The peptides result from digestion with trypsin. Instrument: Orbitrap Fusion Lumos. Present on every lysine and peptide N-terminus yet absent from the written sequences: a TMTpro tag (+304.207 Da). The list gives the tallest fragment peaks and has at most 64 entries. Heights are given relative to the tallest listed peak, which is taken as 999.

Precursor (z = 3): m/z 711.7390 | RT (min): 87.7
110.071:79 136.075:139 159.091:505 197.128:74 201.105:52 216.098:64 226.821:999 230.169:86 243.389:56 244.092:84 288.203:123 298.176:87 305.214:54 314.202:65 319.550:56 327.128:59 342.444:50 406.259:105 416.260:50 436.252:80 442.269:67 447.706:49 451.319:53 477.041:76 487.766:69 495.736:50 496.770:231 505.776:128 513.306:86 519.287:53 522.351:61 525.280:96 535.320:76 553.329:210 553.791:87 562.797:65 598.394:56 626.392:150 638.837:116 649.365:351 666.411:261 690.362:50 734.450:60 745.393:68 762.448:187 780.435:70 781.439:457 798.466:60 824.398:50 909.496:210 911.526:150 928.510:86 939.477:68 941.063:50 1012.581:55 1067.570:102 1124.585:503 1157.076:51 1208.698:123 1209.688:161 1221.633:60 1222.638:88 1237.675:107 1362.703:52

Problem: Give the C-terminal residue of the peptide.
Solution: Arginine, written R.

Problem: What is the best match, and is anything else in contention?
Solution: {"MVNIYPVTPGLIDQLR": "confident, 99%"}

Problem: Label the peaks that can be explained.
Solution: 136.075 (imm. Y); 288.203 (y2); 305.214 (tag ion); 416.260 (y3); 436.252 (b1); 535.320 (b2); 649.365 (b3); 734.450 (a4); 762.448 (b4); 911.526 (y8); 1012.581 (y9); 1208.698 (y11)

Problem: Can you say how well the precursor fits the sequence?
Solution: m/z calculated: 711.7402. Resulting error: -1.7 ppm.